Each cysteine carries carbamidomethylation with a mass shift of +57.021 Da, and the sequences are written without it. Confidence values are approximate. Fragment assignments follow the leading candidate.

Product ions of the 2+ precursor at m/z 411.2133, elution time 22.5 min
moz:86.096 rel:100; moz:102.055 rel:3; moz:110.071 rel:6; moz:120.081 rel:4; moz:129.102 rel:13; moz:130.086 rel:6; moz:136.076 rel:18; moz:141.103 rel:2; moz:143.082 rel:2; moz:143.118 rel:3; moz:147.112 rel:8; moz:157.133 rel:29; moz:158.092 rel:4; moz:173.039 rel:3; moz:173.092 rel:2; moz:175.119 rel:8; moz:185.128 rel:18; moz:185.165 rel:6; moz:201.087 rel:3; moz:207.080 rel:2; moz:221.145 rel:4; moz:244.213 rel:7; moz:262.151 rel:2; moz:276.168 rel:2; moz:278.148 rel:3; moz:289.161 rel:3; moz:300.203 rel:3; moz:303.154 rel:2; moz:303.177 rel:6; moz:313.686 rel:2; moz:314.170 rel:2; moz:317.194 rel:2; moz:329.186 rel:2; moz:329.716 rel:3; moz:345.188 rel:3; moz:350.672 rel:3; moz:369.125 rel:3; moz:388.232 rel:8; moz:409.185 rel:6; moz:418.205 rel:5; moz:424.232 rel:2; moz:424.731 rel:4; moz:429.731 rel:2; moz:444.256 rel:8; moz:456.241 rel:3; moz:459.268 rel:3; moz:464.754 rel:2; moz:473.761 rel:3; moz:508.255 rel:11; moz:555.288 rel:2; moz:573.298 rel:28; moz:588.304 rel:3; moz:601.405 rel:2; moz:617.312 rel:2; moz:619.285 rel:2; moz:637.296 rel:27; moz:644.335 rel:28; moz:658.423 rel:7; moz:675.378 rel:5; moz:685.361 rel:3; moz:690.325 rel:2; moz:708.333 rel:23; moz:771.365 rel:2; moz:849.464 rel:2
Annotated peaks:
y1 +R: 175.119
y2 +S: 262.151
y3 +M(ox): 409.185
y4 +V: 508.255
y5 +E: 637.296
y6 +A: 708.333
b2 +LA: 185.128
b3 +E: 314.170
y1-NH3: 158.092
y3-CH4SO: 345.188
y4-CH4SO: 444.256
y5-CH4SO: 573.298
y5-H2O: 619.285
y6-CH4SO: 644.335
y6-H2O: 690.325
a2: 157.133
AE-CO internal: 173.092
AE internal: 201.087
imm(L/I): 86.096
imm(E): 102.055
Top candidate: LAEVM(ox)SR
Estimated probability: 0.99
Mods: oxidation on M5; Formula: C33H60N10O12S; Precursor error: +0.9 ppm; Share of listed intensity explained: 64%; Backbone bonds with an ion: 6 of 6; Protein match: Uncharacterized protein (EHI_087350, C4LXS8); Taxon: Entamoeba histolytica; Observed mass: 820.412 Da

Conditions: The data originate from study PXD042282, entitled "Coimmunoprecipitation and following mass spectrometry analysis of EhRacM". Sample origin: Entamoeba histolytica HM-1:IMSS. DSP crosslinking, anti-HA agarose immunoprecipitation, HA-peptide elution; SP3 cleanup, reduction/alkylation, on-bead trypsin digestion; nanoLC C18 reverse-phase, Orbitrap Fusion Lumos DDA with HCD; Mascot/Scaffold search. The protease used was trypsin. The data come from Orbitrap Fusion Lumos.